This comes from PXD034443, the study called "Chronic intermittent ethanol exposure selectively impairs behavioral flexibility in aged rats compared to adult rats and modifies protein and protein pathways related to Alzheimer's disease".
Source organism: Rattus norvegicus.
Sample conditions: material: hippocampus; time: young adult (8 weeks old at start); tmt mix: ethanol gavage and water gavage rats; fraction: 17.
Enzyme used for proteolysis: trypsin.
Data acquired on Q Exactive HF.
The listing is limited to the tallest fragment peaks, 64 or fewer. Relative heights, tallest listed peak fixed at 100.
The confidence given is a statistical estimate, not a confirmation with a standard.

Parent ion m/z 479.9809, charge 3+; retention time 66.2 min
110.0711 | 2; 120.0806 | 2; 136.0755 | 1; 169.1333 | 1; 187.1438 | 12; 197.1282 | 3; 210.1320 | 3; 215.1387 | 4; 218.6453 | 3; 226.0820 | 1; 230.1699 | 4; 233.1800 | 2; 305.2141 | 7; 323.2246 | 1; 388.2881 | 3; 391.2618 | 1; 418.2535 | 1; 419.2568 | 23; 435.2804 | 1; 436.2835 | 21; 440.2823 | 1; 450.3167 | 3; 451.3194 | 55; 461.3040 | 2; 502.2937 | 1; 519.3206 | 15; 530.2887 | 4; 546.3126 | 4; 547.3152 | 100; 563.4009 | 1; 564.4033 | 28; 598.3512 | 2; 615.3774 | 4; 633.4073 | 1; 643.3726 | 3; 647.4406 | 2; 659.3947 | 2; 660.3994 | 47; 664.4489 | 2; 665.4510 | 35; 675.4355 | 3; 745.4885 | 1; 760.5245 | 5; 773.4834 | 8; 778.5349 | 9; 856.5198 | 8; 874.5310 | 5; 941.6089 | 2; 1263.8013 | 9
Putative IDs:
  [+304.2071]-NQLLTLK[+304.2071]	99%
Mods: a TMTpro tag on the N-terminus and a TMTpro tag on K7; Elemental formula: C53[13C]14H118N12[15N]4O17; Theoretical neutral mass: 1436.9212 Da; Explained intensity: 81%; Bonds covered: 6 of 6; Order not shown by the fragments: none
Matched peaks:
* 187.1438 = internal LT-CO
* 197.1282 = internal LT-H2O
* 215.1387 = internal LT
* 305.2141 = whole tag
* 391.2618 = a1+
* 419.2568 = b1+
* 451.3194 = y1+
* 519.3206 = a2+
* 530.2887 = b2-NH3+
* 547.3152 = b2+
* 564.4033 = y2+
* 643.3726 = b3-NH3+
* 647.4406 = y3-H2O+
* 660.3994 = b3+
* 665.4510 = y3+
* 745.4885 = a4+
* 760.5245 = y4-H2O+
* 773.4834 = b4+
* 778.5349 = y4+
* 856.5198 = b5-H2O+
* 874.5310 = b5+